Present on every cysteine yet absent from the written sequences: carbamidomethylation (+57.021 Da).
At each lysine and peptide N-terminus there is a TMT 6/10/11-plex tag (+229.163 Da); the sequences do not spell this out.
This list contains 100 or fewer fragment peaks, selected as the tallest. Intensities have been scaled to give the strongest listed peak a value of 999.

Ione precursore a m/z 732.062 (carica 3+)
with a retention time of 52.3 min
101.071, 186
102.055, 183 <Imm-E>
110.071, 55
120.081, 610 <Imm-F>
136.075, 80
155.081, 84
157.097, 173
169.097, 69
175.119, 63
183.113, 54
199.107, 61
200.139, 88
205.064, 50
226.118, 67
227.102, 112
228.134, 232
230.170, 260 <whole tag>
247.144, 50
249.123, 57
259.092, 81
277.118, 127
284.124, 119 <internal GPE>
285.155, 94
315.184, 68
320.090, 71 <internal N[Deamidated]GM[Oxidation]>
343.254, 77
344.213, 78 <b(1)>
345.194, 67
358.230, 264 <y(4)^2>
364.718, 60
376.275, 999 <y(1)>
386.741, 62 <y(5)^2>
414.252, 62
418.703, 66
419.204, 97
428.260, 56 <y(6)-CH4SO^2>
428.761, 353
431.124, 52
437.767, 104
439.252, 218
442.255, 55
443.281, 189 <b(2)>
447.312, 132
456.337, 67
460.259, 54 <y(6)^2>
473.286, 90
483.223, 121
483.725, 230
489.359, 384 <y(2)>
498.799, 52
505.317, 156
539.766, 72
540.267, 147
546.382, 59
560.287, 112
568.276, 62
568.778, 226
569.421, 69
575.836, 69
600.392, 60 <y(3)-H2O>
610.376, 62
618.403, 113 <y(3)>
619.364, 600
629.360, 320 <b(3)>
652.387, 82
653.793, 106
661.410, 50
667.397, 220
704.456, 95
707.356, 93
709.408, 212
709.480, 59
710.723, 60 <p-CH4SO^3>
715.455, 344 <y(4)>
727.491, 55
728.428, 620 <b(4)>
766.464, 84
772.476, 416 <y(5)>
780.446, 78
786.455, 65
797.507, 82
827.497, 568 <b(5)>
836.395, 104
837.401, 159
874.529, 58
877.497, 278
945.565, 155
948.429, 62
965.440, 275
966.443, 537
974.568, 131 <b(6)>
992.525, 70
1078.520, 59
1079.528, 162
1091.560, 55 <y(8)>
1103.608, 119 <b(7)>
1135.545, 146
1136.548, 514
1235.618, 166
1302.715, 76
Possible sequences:
1) NVWVVFEN[Deamidated]GM[Oxidation]GPELK (prob. 98%)
Calculated monoisotopic mass: 2193.1546 Da
Matched intensity: 39%
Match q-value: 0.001
Residues whose order the peaks leave open: N8-G9

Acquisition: Origin (species): Oceanidesulfovibrio marinus. The sample: run type: fraction series; strain: CS1; material: cells. Proteins were proteolysed with trypsin. MS/MS on Q Exactive Plus, fragmentation by HCD.